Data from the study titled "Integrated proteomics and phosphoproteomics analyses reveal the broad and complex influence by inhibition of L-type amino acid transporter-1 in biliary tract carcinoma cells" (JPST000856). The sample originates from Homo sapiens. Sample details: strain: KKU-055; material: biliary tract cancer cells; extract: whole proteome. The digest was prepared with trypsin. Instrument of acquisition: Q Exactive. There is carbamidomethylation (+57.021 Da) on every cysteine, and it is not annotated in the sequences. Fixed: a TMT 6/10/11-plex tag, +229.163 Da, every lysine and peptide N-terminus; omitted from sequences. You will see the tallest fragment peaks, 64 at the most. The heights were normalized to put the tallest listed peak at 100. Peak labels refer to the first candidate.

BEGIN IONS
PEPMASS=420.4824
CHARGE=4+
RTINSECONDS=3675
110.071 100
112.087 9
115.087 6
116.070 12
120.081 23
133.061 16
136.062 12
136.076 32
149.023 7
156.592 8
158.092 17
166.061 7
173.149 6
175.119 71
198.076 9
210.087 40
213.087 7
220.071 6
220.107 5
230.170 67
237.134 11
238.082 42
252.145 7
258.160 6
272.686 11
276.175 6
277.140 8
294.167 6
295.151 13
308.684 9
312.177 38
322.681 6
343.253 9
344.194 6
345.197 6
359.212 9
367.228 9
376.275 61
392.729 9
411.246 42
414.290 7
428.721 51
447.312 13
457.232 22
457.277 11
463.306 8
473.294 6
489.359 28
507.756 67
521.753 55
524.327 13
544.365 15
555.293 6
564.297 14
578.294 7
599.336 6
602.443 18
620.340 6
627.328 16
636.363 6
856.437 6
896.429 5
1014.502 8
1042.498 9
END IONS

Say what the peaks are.
y1 +R (175.12), y2 +H (312.18), y2^2 (156.59), y3 +V (411.25), y4 +L (524.33), b1 +E (359.21), b2^2 +R (258.16), b3^2 +E (322.68), b5 +PD (856.44), b5^2 (428.72), b6^2 +G (457.23), b7 +E (1042.50), b7^2 (521.75), b8^2 +L (578.29), y1-NH3 (158.09), y2-H2O (294.17), y2-NH3 (295.15), b3-NH3 (627.33), b6-NH3 (896.43), a7 (1014.50), internal-PD (213.09), internal-VH (237.13), H immonium (110.07), R-NH3 immonium (112.09), tag ion (230.17)

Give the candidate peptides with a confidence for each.
EREPDGELLVHR, almost certain, 99%

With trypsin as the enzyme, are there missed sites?
Yes: after R2 (1 in all).

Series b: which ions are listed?
b1, b2, b3, b5, b6, b7 and b8.

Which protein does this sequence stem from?
OTU domain-containing protein 7B (OTUD7B, Q6GQQ9), residues 831 to 842.

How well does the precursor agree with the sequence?
Referenced to the computed m/z of 420.4823, the error is +0.2 ppm.